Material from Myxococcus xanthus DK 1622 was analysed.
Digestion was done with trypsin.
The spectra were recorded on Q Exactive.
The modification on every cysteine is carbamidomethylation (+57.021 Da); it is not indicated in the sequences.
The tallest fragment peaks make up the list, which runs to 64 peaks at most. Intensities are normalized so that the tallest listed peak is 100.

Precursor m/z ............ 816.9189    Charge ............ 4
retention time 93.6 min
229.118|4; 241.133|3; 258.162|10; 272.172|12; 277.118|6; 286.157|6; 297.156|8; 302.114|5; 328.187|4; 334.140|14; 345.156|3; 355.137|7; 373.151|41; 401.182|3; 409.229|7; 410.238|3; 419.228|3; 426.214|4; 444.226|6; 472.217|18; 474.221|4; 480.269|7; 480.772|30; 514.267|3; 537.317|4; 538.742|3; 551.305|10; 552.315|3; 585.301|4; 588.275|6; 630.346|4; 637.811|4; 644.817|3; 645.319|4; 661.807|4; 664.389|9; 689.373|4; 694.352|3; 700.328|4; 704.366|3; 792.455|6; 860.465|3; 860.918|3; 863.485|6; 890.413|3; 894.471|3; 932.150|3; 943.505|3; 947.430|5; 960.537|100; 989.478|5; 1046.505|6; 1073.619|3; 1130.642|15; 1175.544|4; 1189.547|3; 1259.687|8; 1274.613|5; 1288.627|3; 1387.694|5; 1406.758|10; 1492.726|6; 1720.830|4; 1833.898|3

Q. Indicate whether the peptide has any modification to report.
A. No, nothing to report.

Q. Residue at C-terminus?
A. Arginine, symbol R.

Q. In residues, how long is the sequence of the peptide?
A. It contains 32 residues.

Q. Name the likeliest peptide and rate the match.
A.
1) ADWVIDLGPGAGHEGGQVVFEGLPAQLAAHPR (confidence 0.99)

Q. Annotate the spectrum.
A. internal ID (229.118) | internal WV-CO (258.162) | y2 (272.172) | internal FE (277.118) | internal WV (286.157) | internal PAQ (297.156) | internal DW (302.114) | internal VID (328.187) | internal FEG (334.140) | a3 (345.156) | b3-H2O (355.137) | b3 (373.151) | internal DWV (401.182) | y3 (409.229) | internal LPAQ (410.238) | a4 (444.226) | b4 (472.217) | y4 (480.269) | y9 2+ (480.772) | internal DWVI (514.267) | y10 2+ (537.317) | y5 (551.305) | internal PAQLAA (552.315) | b5 (585.301) | y12 2+ (630.346) | b13 2+ (645.319) | y6 (664.389) | b6 (700.328) | y7 (792.455) | y8 (863.485) | y9-NH3 (943.505) | y9 (960.537) | y10 (1073.619) | y11 (1130.642) | y12 (1259.687) | y13 (1406.758)

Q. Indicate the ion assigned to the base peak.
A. That peak, m/z 960.537, is y9: the last 9 residues (PAQLAAHPR), charge 1+.

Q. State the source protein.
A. UvrABC system protein A (snorO, Q1D8L1), residues 705 to 736.

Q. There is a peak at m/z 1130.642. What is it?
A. For m/z 1130.642, the assignment is y11: the last 11 residues (GLPAQLAAHPR), charge 1+.

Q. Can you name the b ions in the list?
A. b3, b4, b5, b6 and b13.